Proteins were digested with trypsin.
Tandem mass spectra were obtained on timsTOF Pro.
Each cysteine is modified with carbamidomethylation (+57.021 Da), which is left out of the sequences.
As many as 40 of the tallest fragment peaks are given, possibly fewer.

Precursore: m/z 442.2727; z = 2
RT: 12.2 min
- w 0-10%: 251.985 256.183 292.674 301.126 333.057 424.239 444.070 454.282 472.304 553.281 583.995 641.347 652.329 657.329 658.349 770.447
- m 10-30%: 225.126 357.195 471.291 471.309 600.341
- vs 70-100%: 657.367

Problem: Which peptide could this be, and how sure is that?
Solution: LIGQ[+0.9840]PAKR
How sure: confident

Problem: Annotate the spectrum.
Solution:
454.282: y4-17
471.309: y4
600.341: y5
657.367: y6
770.447: y7